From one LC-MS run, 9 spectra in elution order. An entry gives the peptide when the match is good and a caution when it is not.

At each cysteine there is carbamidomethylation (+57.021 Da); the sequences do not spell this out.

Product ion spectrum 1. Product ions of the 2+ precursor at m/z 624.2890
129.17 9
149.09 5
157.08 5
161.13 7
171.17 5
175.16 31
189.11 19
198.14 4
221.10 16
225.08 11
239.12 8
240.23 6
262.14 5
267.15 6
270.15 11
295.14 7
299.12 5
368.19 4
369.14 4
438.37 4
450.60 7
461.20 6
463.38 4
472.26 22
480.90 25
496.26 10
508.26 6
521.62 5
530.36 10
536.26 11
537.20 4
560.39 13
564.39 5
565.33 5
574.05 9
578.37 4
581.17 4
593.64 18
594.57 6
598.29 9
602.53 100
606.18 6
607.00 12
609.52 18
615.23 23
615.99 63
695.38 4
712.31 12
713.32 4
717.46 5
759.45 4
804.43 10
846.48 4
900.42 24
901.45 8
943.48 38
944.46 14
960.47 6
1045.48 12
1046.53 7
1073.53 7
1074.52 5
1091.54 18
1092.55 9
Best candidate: TSVPENHAQSR, carrying a sodium ion in place of a proton (+21.982 Da) at an undetermined site
Probability: 90%
Also possible: none close
Precursor neutral mass: 1246.563 Da
Ions assigned:
129.17 9 ?
149.09 5 ?
157.08 5 y1-H2O
161.13 7 a2
171.17 5 b2-H2O
175.16 31 y1
189.11 19 b2
198.14 4 ?
221.10 16 ?
225.08 11 ?
239.12 8 ?
240.23 6 ?
262.14 5 y2
267.15 6 ?
270.15 11 b3-H2O
295.14 7 ?
299.12 5 ?
368.19 4 ?
369.14 4 ?
438.37 4 ?
450.60 7 ?
461.20 6 y4
463.38 4 ?
472.26 22 ?
480.90 25 y8^2
496.26 10 ?
508.26 6 a5
521.62 5 ?
530.36 10 y9^2
536.26 11 b5
537.20 4 b5 isotope
560.39 13 ?
564.39 5 ?
565.33 5 ?
574.05 9 y10^2
578.37 4 ?
581.17 4 ?
593.64 18 ?
594.57 6 ?
598.29 9 y5
602.53 100 ?
606.18 6 ?
607.00 12 ?
609.52 18 ?
615.23 23 precursor-H2O^2
615.99 63 ?
695.38 4 y6-NH3
712.31 12 y6
713.32 4 y6 isotope
717.46 5 ?
759.45 4 a7
804.43 10 ?
846.48 4 y7-NH3
900.42 24 ?
901.45 8 ?
943.48 38 y8-NH3
944.46 14 y8-NH3 isotope
960.47 6 y8
1045.48 12 a10
1046.53 7 ?
1073.53 7 b10
1074.52 5 b10 isotope
1091.54 18 ?
1092.55 9 ?

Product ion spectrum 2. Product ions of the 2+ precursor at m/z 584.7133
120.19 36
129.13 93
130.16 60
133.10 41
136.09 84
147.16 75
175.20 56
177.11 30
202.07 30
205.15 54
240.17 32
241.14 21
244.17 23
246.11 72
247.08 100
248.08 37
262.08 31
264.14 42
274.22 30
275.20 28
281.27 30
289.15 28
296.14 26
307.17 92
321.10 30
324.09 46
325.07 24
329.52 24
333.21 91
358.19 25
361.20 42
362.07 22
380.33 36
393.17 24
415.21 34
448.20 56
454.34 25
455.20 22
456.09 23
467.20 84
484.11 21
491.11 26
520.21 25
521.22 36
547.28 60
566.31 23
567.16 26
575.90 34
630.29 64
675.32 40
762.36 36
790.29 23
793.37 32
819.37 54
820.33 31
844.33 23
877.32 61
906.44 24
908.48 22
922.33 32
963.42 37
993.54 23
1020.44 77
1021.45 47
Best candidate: QYSCYCCK
Probability: 99%
Also possible: none close
Mods: only the fixed ones
Theoretical neutral mass: 1167.4147 Da
Intensity explained: 28%
Precursor neutral mass: 1167.412 Da
Stretches of unproven order: Q1-Y2
Ions assigned:
120.19 36 ?
129.13 93 y1-H2O
130.16 60 ?
133.10 41 ?
136.09 84 immonium Y
147.16 75 y1
175.20 56 ?
177.11 30 ?
202.07 30 ?
205.15 54 ?
240.17 32 ?
241.14 21 ?
244.17 23 ?
246.11 72 ?
247.08 100 ?
248.08 37 ?
262.08 31 ?
264.14 42 a2
274.22 30 ?
275.20 28 ?
281.27 30 ?
289.15 28 y2-H2O
296.14 26 ?
307.17 92 y2
321.10 30 ?
324.09 46 ?
325.07 24 ?
329.52 24 ?
333.21 91 ?
358.19 25 ?
361.20 42 b3-H2O
362.07 22 ?
380.33 36 ?
393.17 24 ?
415.21 34 ?
448.20 56 ?
454.34 25 ?
455.20 22 ?
456.09 23 ?
467.20 84 y3
484.11 21 ?
491.11 26 ?
520.21 25 ?
521.22 36 ?
547.28 60 ?
566.31 23 ?
567.16 26 ?
575.90 34 precursor-H2O^2
630.29 64 y4
675.32 40 ?
762.36 36 ?
790.29 23 y5
793.37 32 ?
819.37 54 ?
820.33 31 ?
844.33 23 b6-H2O
877.32 61 y6
906.44 24 ?
908.48 22 ?
922.33 32 ?
963.42 37 ?
993.54 23 ?
1020.44 77 ?
1021.45 47 ?

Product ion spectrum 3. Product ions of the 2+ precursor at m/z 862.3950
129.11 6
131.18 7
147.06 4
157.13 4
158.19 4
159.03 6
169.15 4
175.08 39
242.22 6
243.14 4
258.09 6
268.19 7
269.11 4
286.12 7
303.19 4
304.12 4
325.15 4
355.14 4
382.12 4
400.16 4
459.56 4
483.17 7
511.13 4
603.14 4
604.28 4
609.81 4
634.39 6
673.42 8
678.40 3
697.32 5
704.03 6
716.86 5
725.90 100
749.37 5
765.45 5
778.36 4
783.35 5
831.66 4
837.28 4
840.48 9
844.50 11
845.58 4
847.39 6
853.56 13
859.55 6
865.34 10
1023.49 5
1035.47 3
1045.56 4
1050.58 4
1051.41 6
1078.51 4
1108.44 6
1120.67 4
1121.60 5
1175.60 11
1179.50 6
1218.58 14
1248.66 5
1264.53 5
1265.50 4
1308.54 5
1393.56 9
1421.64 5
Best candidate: not identified
Precursor neutral mass: 1722.775 Da

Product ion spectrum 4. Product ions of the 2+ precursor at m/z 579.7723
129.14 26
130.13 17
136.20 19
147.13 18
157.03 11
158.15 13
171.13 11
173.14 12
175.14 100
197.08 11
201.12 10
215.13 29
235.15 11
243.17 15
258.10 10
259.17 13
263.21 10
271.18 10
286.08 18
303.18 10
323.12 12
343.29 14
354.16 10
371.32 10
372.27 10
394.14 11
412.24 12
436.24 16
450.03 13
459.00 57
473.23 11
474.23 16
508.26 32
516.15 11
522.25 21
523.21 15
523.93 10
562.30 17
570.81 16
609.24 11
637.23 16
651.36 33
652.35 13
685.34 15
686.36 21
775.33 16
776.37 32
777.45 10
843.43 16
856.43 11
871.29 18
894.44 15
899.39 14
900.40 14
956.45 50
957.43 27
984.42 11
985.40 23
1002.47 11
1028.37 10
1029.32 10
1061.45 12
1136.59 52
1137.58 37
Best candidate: no peptide assigned
Precursor neutral mass: 1157.530 Da

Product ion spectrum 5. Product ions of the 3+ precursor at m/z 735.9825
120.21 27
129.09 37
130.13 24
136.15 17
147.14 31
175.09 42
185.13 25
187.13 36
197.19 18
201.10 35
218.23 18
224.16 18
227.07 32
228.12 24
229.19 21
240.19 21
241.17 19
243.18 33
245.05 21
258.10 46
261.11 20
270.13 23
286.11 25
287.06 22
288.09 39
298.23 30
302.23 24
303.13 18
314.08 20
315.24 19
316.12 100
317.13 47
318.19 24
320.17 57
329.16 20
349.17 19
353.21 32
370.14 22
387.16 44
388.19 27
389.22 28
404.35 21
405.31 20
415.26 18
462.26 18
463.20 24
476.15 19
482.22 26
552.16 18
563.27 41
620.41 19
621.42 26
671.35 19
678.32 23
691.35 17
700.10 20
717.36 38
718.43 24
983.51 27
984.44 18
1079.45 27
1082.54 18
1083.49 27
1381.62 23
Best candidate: FGDLEMMSSQNSEESEKEK via the M+1 peak
Probability: 90%
Also possible: none close
Mods: none
Theoretical neutral mass: 2203.9249 Da
Intensity explained: 18%
Precursor neutral mass: 2204.926 Da (M+1 peak)
Stretches of unproven order: F1-D3, L4-M7, S8-Q10, N11-E14, S15-E16, K17-E18
Ions assigned:
120.21 27 immonium F
129.09 37 y1-H2O
130.13 24 ?
136.15 17 ?
147.14 31 y1
175.09 42 ?
185.13 25 ?
187.13 36 b2-H2O
197.19 18 ?
201.10 35 ?
218.23 18 ?
224.16 18 ?
227.07 32 ?
228.12 24 ?
229.19 21 ?
240.19 21 ?
241.17 19 ?
243.18 33 ?
245.05 21 ?
258.10 46 ?
261.11 20 ?
270.13 23 ?
286.11 25 ?
287.06 22 ?
288.09 39 ?
298.23 30 ?
302.23 24 ?
303.13 18 ?
314.08 20 ?
315.24 19 ?
316.12 100 ?
317.13 47 ?
318.19 24 ?
320.17 57 b3
329.16 20 ?
349.17 19 ?
353.21 32 ?
370.14 22 ?
387.16 44 ?
388.19 27 ?
389.22 28 ?
404.35 21 y3
405.31 20 ?
415.26 18 b4-H2O
462.26 18 ?
463.20 24 ?
476.15 19 ?
482.22 26 ?
552.16 18 ?
563.27 41 ?
620.41 19 y5
621.42 26 ?
671.35 19 ?
678.32 23 ?
691.35 17 y12^2
700.10 20 ?
717.36 38 ?
718.43 24 ?
983.51 27 ?
984.44 18 ?
1079.45 27 y9
1082.54 18 ?
1083.49 27 ?
1381.62 23 y12

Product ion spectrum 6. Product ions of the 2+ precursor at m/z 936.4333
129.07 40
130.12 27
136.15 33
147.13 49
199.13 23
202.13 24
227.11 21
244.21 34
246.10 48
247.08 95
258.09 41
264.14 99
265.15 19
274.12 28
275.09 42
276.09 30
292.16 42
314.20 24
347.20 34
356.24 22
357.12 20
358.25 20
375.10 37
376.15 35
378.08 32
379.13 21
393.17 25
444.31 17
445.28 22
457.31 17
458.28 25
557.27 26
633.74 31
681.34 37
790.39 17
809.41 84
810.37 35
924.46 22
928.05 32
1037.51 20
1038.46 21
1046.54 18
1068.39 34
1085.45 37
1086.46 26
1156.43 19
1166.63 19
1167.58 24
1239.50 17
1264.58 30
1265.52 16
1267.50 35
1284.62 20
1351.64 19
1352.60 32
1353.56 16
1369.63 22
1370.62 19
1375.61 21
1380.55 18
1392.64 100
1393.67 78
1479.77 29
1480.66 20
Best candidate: QYTSPEEIDAQLQAEK + a sodium ion in place of a proton (+21.982 Da) (site open)
Probability: 90%
Also possible: none close
Precursor neutral mass: 1870.852 Da
Ions assigned:
129.07 40 y1-H2O
130.12 27 ?
136.15 33 immonium Y
147.13 49 y1
199.13 23 ?
202.13 24 ?
227.11 21 ?
244.21 34 ?
246.10 48 ?
247.08 95 ?
258.09 41 ?
264.14 99 a2
265.15 19 ?
274.12 28 b2-H2O
275.09 42 b2-NH3
276.09 30 ?
292.16 42 b2
314.20 24 ?
347.20 34 y3
356.24 22 ?
357.12 20 ?
358.25 20 ?
375.10 37 b3-H2O
376.15 35 ?
378.08 32 ?
379.13 21 ?
393.17 25 b3
444.31 17 ?
445.28 22 ?
457.31 17 y4-H2O
458.28 25 y4-NH3
557.27 26 ?
633.74 31 ?
681.34 37 ?
790.39 17 ?
809.41 84 ?
810.37 35 ?
924.46 22 y8
928.05 32 ?
1037.51 20 y9
1038.46 21 ?
1046.54 18 ?
1068.39 34 b9-NH3
1085.45 37 b9
1086.46 26 b9 isotope
1156.43 19 b10
1166.63 19 y10
1167.58 24 ?
1239.50 17 ?
1264.58 30 ?
1265.52 16 ?
1267.50 35 b11-NH3
1284.62 20 b11
1351.64 19 ?
1352.60 32 ?
1353.56 16 ?
1369.63 22 a12
1370.62 19 ?
1375.61 21 y12-NH3
1380.55 18 b12-NH3
1392.64 100 y12
1393.67 78 y12 isotope
1479.77 29 y13
1480.66 20 y13 isotope

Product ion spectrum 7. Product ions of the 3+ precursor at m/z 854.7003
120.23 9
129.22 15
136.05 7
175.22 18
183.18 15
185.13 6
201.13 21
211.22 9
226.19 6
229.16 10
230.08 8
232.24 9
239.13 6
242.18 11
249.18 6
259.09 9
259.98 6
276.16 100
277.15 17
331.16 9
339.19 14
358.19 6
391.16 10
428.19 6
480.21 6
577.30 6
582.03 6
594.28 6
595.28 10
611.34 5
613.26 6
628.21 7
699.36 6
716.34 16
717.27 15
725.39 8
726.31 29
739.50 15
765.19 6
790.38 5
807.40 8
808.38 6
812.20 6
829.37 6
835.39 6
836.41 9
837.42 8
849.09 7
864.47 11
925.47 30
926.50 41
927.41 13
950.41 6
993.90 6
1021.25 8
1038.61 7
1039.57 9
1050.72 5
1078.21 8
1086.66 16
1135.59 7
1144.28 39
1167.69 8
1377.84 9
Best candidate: EVFEFRPELVNDDDEEADDTR with a sodium ion in place of a proton (+21.982 Da); the site is not settled
Probability: 90%
Also possible: none close
Precursor neutral mass: 2561.079 Da
Ions assigned:
120.23 9 immonium F
129.22 15 ?
136.05 7 ?
175.22 18 y1
183.18 15 ?
185.13 6 ?
201.13 21 a2
211.22 9 b2-H2O
226.19 6 ?
229.16 10 b2
230.08 8 ?
232.24 9 ?
239.13 6 ?
242.18 11 ?
249.18 6 ?
259.09 9 y2-NH3
259.98 6 ?
276.16 100 y2
277.15 17 ?
331.16 9 ?
339.19 14 ?
358.19 6 b3-H2O
391.16 10 y3
428.19 6 ?
480.21 6 ?
577.30 6 y5
582.03 6 ?
594.28 6 ?
595.28 10 ?
611.34 5 ?
613.26 6 ?
628.21 7 ?
699.36 6 y12-H2O^2
716.34 16 ?
717.27 15 ?
725.39 8 ?
726.31 29 ?
739.50 15 ?
765.19 6 ?
790.38 5 b6-H2O
807.40 8 ?
808.38 6 ?
812.20 6 ?
829.37 6 y14^2
835.39 6 y7
836.41 9 ?
837.42 8 ?
849.09 7 ?
864.47 11 b14^2
925.47 30 ?
926.50 41 ?
927.41 13 ?
950.41 6 y8
993.90 6 ?
1021.25 8 ?
1038.61 7 ?
1039.57 9 ?
1050.72 5 ?
1078.21 8 ?
1086.66 16 b18^2
1135.59 7 ?
1144.28 39 b19^2
1167.69 8 y19^2
1377.84 9 ?

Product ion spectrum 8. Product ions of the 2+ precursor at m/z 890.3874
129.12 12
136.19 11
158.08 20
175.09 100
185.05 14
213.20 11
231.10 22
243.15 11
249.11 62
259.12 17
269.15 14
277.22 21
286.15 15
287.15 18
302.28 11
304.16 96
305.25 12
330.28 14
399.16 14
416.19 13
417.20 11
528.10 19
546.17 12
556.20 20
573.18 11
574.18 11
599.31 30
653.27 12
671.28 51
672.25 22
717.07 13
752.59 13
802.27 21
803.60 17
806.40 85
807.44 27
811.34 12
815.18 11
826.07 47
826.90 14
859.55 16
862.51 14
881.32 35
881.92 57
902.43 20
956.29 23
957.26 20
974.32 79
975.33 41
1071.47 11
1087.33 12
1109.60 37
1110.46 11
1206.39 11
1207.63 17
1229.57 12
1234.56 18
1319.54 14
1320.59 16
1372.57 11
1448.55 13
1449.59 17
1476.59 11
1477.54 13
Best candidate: EFAGEDTSDLFLEER with a sodium ion in place of a proton (+21.982 Da) (unlocalised)
Probability: 90%
Also possible: none close
Precursor neutral mass: 1778.760 Da
Ions assigned:
129.12 12 ?
136.19 11 ?
158.08 20 y1-NH3
175.09 100 y1
185.05 14 ?
213.20 11 ?
231.10 22 ?
243.15 11 ?
249.11 62 a2
259.12 17 b2-H2O
269.15 14 ?
277.22 21 b2
286.15 15 y2-H2O
287.15 18 y2-NH3
302.28 11 ?
304.16 96 y2
305.25 12 ?
330.28 14 ?
399.16 14 ?
416.19 13 y3-NH3
417.20 11 ?
528.10 19 ?
546.17 12 y4
556.20 20 b5
573.18 11 ?
574.18 11 ?
599.31 30 ?
653.27 12 b6-H2O
671.28 51 b6
672.25 22 b6 isotope
717.07 13 y12^2
752.59 13 y13^2
802.27 21 ?
803.60 17 ?
806.40 85 y6
807.44 27 y6 isotope
811.34 12 ?
815.18 11 ?
826.07 47 y14^2
826.90 14 ?
859.55 16 ?
862.51 14 ?
881.32 35 precursor-H2O^2
881.92 57 ?
902.43 20 ?
956.29 23 b9-H2O
957.26 20 ?
974.32 79 b9
975.33 41 b9 isotope
1071.47 11 ?
1087.33 12 b10
1109.60 37 y9
1110.46 11 y9 isotope
1206.39 11 ?
1207.63 17 ?
1229.57 12 ?
1234.56 18 b11
1319.54 14 a12
1320.59 16 ?
1372.57 11 ?
1448.55 13 ?
1449.59 17 ?
1476.59 11 b13
1477.54 13 ?

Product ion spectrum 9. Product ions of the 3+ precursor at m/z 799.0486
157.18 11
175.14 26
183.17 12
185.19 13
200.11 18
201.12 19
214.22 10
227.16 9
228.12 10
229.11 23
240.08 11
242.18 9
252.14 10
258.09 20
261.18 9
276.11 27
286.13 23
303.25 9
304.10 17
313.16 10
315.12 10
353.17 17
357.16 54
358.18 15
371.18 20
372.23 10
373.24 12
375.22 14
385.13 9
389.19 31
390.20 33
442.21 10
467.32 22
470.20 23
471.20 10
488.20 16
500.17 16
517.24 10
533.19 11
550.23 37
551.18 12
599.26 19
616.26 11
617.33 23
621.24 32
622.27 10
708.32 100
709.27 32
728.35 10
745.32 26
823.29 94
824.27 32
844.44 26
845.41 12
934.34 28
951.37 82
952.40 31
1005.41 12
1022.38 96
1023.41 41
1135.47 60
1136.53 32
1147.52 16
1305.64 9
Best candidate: VEQLFQVMN(+0.98)GILAQDSACSQR
Probability: 90%
Also possible: none close
Mods: deamidation on N9
Theoretical neutral mass: 2394.1308 Da
Intensity explained: 76%
Precursor neutral mass: 2394.124 Da
Stretches of unproven order: V1-E2, M8-N9
Ions assigned:
157.18 11 y1-H2O
175.14 26 y1
183.17 12 ?
185.19 13 ?
200.11 18 ?
201.12 19 a2
214.22 10 ?
227.16 9 ?
228.12 10 ?
229.11 23 b2
240.08 11 ?
242.18 9 ?
252.14 10 ?
258.09 20 ?
261.18 9 ?
276.11 27 ?
286.13 23 y2-NH3
303.25 9 y2
304.10 17 ?
313.16 10 ?
315.12 10 ?
353.17 17 ?
357.16 54 b3
358.18 15 b3 isotope
371.18 20 ?
372.23 10 ?
373.24 12 y3-NH3 or b6^2
375.22 14 ?
385.13 9 ?
389.19 31 ?
390.20 33 y3
442.21 10 a4
467.32 22 ?
470.20 23 b4
471.20 10 b4 isotope
488.20 16 ?
500.17 16 ?
517.24 10 ?
533.19 11 y4-NH3
550.23 37 y4
551.18 12 y4 isotope
599.26 19 b5-H2O
616.26 11 ?
617.33 23 b5
621.24 32 y5
622.27 10 y5 isotope
708.32 100 y6
709.27 32 y6 isotope
728.35 10 b6-NH3
745.32 26 b6
823.29 94 y7
824.27 32 y7 isotope
844.44 26 b7
845.41 12 b7 isotope
934.34 28 y8-NH3
951.37 82 y8
952.40 31 y8 isotope
1005.41 12 y9-NH3
1022.38 96 y9
1023.41 41 y9 isotope
1135.47 60 y10
1136.53 32 y10 isotope
1147.52 16 b10
1305.64 9 y12

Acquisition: Derived from Homo sapiens. Experimental condition: run type: fraction series; strain: HCCLM3; material: cultured cells; health: hepatocellular carcinoma; medium: DMEM with 10% fetal bovine serum; extract: whole-cell lysate tryptic peptides, high-pH reversed-phase fractionated; fraction: 1. Protease used: trypsin. The fragmentation method was HCD, and the measurements were made on Q Exactive HF. Fragment masses are of low resolution, good to about 0.5 m/z.